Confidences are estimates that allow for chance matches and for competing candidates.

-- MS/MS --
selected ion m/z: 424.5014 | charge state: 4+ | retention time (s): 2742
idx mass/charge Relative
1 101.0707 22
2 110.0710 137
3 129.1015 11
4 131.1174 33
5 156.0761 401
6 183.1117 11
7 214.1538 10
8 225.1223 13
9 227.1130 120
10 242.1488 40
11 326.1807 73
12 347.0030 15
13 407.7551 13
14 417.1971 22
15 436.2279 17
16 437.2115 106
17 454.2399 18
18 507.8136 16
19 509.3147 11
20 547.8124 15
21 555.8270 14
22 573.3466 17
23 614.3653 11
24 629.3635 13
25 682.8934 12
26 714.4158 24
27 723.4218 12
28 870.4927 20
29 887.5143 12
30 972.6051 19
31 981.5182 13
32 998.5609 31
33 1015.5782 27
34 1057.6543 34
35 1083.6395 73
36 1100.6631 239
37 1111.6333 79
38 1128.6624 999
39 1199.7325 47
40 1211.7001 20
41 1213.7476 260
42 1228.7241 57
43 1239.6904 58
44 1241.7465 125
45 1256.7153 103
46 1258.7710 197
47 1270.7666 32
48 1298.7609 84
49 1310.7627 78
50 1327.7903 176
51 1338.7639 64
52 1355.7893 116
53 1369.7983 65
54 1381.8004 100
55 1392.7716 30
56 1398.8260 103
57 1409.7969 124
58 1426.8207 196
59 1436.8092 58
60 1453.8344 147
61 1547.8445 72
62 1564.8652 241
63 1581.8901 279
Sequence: LQIFRRLSNLQVAH
Confidence: 99%
Could also be: none
Chemical formula: C76H127N25O19
Calculated mass: 1693.9740 Da
Error: +1.5 ppm
Intensity explained: 63%
Bonds covered: 9 of 13
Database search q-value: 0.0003
From protein: SLAM family member 6 (SLAMF6, F1MLN1)
Location: 141-154
Measured neutral mass: 1693.976 Da
Order not shown by the fragments: I3-R6, L7-S8
Fragment assignments:
| m/z | ion |
|---|---|
| 1128.66 | b9 |
| 156.08 | y1 |
| 1581.89 | y13 |
| 1213.75 | a10 |
| 1564.87 | y13-NH3 |
| 1100.66 | a9 |
| 1453.83 | y12 |
| 110.07 | Imm-H |
| 1241.75 | b10 |
| 227.11 | y2 |
| 437.21 | y4-NH3 |
| 1111.63 | b9-NH3 |
| 326.18 | y3 |
| 1369.80 | b11 |
| 1436.81 | y12-NH3 |
| 242.15 | b2 |
| 101.07 | Imm-Q |
| 454.24 | y4 |
| 436.23 | y4-H2O |
| 507.81 | b8^2 |
| 555.83 | b9-H2O^2 |
| 407.76 | b6^2 |
| 225.12 | b2-NH3 |
| 214.15 | a2 |

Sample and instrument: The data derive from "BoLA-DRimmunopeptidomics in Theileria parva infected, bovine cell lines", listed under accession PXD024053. Organism of origin: Bos taurus. Keep in mind that nobody digested this sample with a protease before measuring it.